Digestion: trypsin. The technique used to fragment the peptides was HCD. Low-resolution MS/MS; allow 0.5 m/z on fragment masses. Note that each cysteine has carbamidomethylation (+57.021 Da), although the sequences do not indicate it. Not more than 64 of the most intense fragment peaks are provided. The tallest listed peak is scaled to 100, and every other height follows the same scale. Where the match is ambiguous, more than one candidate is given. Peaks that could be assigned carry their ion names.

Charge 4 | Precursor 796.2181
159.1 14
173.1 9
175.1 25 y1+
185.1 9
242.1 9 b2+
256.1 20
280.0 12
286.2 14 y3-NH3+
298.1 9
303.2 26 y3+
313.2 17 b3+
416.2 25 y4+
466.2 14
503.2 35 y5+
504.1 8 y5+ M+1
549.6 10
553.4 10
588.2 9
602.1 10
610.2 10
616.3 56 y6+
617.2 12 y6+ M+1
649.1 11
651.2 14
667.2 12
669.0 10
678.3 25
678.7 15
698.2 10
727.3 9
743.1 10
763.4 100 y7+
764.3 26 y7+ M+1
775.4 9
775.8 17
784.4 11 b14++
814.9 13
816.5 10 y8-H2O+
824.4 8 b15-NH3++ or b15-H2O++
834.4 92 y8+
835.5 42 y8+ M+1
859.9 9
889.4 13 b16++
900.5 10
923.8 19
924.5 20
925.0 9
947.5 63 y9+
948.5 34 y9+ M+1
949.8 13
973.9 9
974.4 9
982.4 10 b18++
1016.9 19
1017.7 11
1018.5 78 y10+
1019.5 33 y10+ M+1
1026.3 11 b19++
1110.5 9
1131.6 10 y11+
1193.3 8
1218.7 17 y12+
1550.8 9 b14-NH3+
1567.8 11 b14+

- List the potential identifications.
  QLALKNPNKNVIFSPLSVSIALAFLSLGAR - 99%

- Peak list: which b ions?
  b2, b3, b14, b16, b18 and b19.

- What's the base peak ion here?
  That's y7+ at m/z 763.4, in other words the last 7 residues (FLSLGAR), charge 1+.